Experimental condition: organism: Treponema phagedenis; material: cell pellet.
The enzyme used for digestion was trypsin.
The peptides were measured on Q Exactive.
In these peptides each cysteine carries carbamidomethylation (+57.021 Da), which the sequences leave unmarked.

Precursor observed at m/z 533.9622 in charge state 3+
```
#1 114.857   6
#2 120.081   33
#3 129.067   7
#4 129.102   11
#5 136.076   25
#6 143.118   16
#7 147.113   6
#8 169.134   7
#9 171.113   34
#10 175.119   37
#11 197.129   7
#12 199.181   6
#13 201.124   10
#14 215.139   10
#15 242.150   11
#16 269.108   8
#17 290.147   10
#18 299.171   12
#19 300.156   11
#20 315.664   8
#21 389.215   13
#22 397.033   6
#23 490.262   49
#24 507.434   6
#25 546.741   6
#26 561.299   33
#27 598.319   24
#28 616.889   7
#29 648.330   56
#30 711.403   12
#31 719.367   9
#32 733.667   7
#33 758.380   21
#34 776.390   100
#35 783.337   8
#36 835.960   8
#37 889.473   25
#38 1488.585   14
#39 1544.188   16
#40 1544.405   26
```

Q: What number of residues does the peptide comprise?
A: The peptide is 16 residues long.

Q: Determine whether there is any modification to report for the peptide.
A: No, none.

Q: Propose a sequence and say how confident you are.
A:
* VAELQGILGASATVDR | firm, 99%

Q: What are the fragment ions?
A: 129.067: GA internal, 143.118: a2, 171.113: b2, 175.119: y1, 201.124: TV internal, 242.150: LQ internal, 290.147: y2, 299.171: LQG internal, 300.156: b3, 315.664: y6-H2O^2, 389.215: y3, 490.262: y4, 561.299: y5, 598.319: b6, 648.330: y6, 711.403: b7, 719.367: y7, 758.380: y8-H2O, 776.390: y8, 889.473: y9

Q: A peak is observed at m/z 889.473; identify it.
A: The peak at m/z 889.473 is the ion y9, which here means the last 9 residues (LGASATVDR), charge 1+.

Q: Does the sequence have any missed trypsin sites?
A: Missed sites: 0.